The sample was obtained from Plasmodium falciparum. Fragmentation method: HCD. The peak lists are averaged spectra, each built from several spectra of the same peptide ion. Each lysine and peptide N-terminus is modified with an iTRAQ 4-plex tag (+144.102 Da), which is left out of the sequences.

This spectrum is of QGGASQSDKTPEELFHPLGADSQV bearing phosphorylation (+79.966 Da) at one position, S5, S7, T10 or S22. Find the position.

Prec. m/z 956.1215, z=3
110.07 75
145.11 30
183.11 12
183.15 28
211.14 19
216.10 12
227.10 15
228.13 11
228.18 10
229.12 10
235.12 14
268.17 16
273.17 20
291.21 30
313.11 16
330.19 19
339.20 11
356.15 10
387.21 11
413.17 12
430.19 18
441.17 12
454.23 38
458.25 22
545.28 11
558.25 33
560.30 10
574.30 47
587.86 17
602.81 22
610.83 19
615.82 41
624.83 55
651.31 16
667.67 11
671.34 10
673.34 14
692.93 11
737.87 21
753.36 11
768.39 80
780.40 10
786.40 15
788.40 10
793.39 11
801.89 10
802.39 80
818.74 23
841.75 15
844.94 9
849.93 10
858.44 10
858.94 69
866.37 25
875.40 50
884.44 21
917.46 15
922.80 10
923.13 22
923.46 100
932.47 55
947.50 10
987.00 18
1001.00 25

The ions b13(2+) at 802.39, b14(2+) at 858.94 and b15(2+) at 932.47 fit S22 and not T10. S22 accounts for b13(2+) at 802.39, b14(2+) at 858.94 and b15(2+) at 932.47, which S7 cannot do. Supporting ion data: b13(2+) at 802.39, b14(2+) at 858.94 and b15(2+) at 932.47. Fit: S22, not S5. Assigned site S22: QGGASQSDKTPEELFHPLGADS(ph)QV.

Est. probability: 0.99
Fragment assignments:
ion	m/z
H immonium	110.07
cleaved tag	145.11
internal-PL-CO	183.15
internal-PL	211.14
internal-SQ	216.10
internal-PE	227.10
y2-H2O	228.13
y2-NH3	229.12
internal-HP	235.12
internal-PLG	268.17
b1	273.17
b2	330.19
internal-PLGA	339.20
internal-PEE	356.15
b3	387.21
y4-H3PO4	430.19
internal-PLGAD	454.23
b4	458.25
b5	545.28
y6-H3PO4	558.25
b9(2+)	574.30
b10-H2O(2+)	615.82
b10(2+)	624.83
y7-H3PO4	671.34
b6	673.34
b12(2+)	737.87
internal-PEELFH	753.36
y8-H3PO4	768.39
b13-H2O(2+)	793.39
b13(2+)	802.39
b14-H2O(2+)	849.93
b14(2+)	858.94
y8	866.37
b8	875.40
precursor-H3PO4(3+)	923.46
b15(2+)	932.47
y16-H3PO4(2+)	947.50
b16(2+)	1001.00